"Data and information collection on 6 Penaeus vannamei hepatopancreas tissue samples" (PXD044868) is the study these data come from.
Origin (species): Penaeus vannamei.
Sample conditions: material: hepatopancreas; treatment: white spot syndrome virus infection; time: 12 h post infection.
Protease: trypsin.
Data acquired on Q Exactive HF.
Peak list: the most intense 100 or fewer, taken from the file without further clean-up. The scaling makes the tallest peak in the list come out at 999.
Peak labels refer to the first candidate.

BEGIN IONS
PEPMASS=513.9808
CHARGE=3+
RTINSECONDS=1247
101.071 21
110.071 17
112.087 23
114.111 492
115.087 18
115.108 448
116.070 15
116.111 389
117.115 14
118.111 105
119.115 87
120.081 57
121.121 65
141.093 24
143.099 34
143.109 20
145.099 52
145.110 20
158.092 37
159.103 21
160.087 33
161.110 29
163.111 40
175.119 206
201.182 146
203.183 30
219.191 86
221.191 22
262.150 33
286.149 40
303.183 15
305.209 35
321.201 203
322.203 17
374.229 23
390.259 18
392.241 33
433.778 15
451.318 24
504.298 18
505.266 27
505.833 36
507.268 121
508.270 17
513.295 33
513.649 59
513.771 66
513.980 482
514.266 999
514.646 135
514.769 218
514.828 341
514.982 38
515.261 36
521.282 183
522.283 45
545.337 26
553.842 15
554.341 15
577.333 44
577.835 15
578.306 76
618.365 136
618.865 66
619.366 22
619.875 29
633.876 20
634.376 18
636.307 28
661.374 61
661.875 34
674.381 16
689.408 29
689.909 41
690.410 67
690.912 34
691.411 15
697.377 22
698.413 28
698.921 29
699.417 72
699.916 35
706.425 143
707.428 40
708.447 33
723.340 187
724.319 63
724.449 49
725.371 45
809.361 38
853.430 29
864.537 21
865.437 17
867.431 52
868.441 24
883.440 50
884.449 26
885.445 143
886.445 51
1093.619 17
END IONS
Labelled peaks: 112.087 is imm. R-NH3, 114.111 is reporter ion, 115.108 is reporter ion, 116.111 is reporter ion, 117.115 is reporter ion, 118.111 is reporter ion, 119.115 is reporter ion, 121.121 is reporter ion, 158.092 is y_1-NH3, 175.119 is y_1, 305.209 is intact tag, 433.778 is b_2++, 513.980 is prec+++, 545.337 is y_5, 553.842 is y_7++, 554.341 is y_7++ isotope, 577.333 is b_5++, 577.835 is b_5++ isotope, 633.876 is b_6++, 634.376 is b_6++ isotope, 674.381 is y_6
Interpretation: (itraq8)-EK(itraq8)ETGIVR
Assignment confidence: 90%
Chemical formula: C53[13C]14H118N18[15N]2O20 | Calculated monoisotopic mass: 1538.9242 Da | Bond coverage: 6 of 7 | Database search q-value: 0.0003 | From protein: GDP-mannose 4,6-dehydratase (C7M84_015328, A0A3R7M410) | Location: 287-294 | Taxon: Penaeus vannamei | Order taken from the database: T4-G5